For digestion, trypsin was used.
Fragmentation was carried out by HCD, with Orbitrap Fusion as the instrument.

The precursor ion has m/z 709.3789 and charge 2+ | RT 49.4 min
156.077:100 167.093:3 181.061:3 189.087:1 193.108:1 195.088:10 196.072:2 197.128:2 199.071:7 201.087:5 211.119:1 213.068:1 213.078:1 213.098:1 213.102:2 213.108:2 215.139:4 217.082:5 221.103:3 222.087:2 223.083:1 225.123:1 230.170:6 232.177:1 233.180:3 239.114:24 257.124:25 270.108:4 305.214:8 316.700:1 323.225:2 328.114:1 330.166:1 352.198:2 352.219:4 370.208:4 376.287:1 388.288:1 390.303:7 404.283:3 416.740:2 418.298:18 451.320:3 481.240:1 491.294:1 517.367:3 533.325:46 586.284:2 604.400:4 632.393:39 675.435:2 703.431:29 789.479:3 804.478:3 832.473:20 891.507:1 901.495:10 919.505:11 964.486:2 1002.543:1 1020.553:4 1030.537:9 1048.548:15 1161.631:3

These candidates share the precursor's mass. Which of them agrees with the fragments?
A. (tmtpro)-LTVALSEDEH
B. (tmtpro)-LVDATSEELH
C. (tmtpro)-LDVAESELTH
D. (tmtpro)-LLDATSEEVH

(tmtpro)-LDVAESELTH, choice C.

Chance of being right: 99%
Ions assigned: 156.077 y1; 189.087 ES-CO internal; 197.128 LT-H2O internal; 199.071 ES-H2O internal; 201.087 AE internal; 215.139 LT internal; 217.082 ES internal; 239.114 y2-H2O; 257.124 y2; 305.214 intact tag; 330.166 SEL internal; 352.198 y3-H2O; 370.208 y3; 390.303 a1; 418.298 b1; 481.240 y4-H2O; 533.325 b2; 586.284 y5; 604.400 a3; 632.393 b3; 675.435 a4; 703.431 b4; 804.478 a5; 832.473 b5; 891.507 a6; 901.495 b6-H2O; 919.505 b6; 1020.553 a7; 1030.537 b7-H2O; 1048.548 b7; 1161.631 b8